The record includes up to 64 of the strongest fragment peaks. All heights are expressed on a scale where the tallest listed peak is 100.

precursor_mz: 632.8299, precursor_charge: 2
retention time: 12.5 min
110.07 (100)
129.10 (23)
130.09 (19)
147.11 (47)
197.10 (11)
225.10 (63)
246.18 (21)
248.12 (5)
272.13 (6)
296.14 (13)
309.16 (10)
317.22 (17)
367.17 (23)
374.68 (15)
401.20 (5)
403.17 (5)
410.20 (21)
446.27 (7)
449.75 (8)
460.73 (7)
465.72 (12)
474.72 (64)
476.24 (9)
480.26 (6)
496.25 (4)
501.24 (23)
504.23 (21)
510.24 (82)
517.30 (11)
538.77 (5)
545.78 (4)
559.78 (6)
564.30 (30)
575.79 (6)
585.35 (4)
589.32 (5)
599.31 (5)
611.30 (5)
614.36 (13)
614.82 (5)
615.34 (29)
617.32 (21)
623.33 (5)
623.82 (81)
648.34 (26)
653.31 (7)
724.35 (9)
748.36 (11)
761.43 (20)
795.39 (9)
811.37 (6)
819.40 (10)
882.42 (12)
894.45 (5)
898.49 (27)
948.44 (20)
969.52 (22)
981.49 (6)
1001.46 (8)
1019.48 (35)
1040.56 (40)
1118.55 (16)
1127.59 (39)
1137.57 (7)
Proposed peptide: HSAAHIMAEAVK 0.99
Mods: none | Elemental formula: C54H89N17O16S | Bond coverage: 11 of 11 | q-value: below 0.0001 | Source protein: Threonine--tRNA ligase (thrS, A0A4P6HMY1) | Location: 73-84 | Neutral mass: 1263.645 Da
Fragment matches: 110.07 [imm(H)] | 129.10 [y1-H2O] | 130.09 [y1-NH3] | 147.11 [y1] | 197.10 [a2] | 225.10 [b2] | 246.18 [y2] | 272.13 [internal AEA] | 296.14 [b3] | 309.16 [b6 2+] | 317.22 [y3] | 367.17 [b4] | 374.68 [b7 2+] | 401.20 [b8-H2O 2+] | 403.17 [internal MAEA] | 410.20 [b8 2+] | 446.27 [y4] | 449.75 [y8 2+] | 465.72 [b9-H2O 2+] | 474.72 [b9 2+] | 476.24 [a5] | 501.24 [b10-H2O 2+] | 504.23 [b5] | 510.24 [b10 2+] | 517.30 [y5] | 559.78 [b11 2+] | 564.30 [y11 2+] | 589.32 [a6] | 599.31 [b6-H2O] | 617.32 [b6] | 623.82 [p-H2O 2+] | 648.34 [y6] | 748.36 [b7] | 761.43 [y7] | 819.40 [b8] | 898.49 [y8] | 948.44 [b9] | 969.52 [y9] | 1001.46 [b10-H2O] | 1019.48 [b10] | 1040.56 [y10] | 1118.55 [b11] | 1127.59 [y11]

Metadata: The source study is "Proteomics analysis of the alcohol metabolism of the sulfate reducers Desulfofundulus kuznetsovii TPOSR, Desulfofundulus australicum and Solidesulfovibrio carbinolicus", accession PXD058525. Recorded for this sample: material: cells; genotype: wild type; treatment: electron donor: methanol; dose: 20 mM; medium: sulfate basal medium with cobalt and vitamin B12; time: mid-exponential phase. The protease used was trypsin. Data were collected with HCD fragmentation on Orbitrap Exploris 480.